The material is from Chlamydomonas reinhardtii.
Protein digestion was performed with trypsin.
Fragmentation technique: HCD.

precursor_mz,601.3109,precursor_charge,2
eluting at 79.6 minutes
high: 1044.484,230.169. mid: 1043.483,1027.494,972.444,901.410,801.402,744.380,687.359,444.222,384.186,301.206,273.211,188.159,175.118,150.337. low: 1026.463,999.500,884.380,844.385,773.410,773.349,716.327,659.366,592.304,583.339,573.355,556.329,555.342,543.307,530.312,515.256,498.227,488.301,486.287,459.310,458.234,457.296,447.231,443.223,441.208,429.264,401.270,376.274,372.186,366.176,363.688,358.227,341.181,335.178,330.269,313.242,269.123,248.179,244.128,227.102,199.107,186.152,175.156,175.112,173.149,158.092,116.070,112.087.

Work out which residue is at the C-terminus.
Arginine, i.e. R.

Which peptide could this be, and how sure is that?
1) (tmt)-AGAGGGSGGPER [99%]

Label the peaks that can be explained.
175.118 [y1+]; 458.234 [y4+]; 515.256 [y5+]; 716.327 [y8+]; 773.349 [y9+]; 844.385 [y10+]; 901.410 [y11+]; 301.206 [b1+]; 358.227 [b2+]; 429.264 [b3+]; 486.287 [b4+]; 543.307 [b5+]; 687.359 [b7+]; 744.380 [b8+]; 801.402 [b9+]; 1027.494 [b11+]; 158.092 [y1-NH3+]; 384.186 [y3-NH3+]; 441.208 [y4-NH3+]; 498.227 [y5-NH3+]; 884.380 [y11-NH3+]; 273.211 [a1+]; 401.270 [a3+]; 659.366 [a7+]; 773.410 [a9+]; 999.500 [a11+]; 592.304 [precursor-H2O++]; 112.087 [immonium R-NH3]; 230.169 [intact tag]

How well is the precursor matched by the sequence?
Theoretical m/z 601.3098; mass error +1.9 ppm.